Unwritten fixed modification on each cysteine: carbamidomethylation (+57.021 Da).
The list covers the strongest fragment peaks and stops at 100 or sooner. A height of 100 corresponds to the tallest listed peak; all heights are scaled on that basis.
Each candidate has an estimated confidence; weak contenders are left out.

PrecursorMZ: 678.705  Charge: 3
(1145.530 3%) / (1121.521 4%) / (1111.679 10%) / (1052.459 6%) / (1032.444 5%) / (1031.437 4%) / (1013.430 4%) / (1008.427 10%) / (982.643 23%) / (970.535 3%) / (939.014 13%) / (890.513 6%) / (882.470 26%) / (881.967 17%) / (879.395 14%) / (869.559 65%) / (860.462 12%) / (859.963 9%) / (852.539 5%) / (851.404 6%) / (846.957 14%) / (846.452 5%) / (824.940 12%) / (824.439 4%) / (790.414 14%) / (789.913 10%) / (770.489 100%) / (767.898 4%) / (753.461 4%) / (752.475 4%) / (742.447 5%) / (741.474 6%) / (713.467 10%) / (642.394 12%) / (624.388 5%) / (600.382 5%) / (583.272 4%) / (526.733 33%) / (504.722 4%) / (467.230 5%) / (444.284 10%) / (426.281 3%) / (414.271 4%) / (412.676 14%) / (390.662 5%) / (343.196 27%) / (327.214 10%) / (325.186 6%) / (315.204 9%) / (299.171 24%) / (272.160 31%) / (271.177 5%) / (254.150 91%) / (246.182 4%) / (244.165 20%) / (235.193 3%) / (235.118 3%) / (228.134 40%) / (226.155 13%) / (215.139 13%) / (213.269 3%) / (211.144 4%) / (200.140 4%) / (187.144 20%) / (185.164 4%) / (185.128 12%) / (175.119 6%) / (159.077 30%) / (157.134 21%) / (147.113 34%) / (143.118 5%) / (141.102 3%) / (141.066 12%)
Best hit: GTLAINSEVEIVGLRPTVK with a potassium ion in place of a proton (+37.956 Da); the site is not settled
Match confidence: highly likely, 90%
Precursor neutral mass: 2033.093 Da
Fragment annotation: b2-H2O+ (141.066); y1+ (147.113); LA-CO internal (157.134); b2+ (159.077); LA internal (185.128); TL-CO internal (187.144); IN-CO internal (200.140); TL internal (215.139); IN internal (228.134); a3+ (244.165); y2+ (246.182); b3-H2O+ (254.150); b3+ (272.160); AIN internal (299.171); a4+ (315.204); b4-H2O+ (325.186); GLR internal (327.214); b4+ (343.196); y8-H2O++ (426.281); y4+ (444.284); y5+ (600.382); y6+ (713.467); y7-H2O+ (752.475); y7-NH3+ (753.461); y7+ (770.489); y14++ (789.913); y14++ isotope (790.414); y15++ (846.452); y8-NH3+ (852.539); y8+ (869.559); y16++ (881.967); y16++ isotope (882.470); y9+ (982.643); b10+ (1052.459); y10+ (1111.679)

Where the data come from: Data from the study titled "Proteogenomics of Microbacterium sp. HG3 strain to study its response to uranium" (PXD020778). Species: Microbacterium sp. Sample conditions: strain: HG3. Digestion was done with trypsin. Spectra were acquired on Q Exactive HF.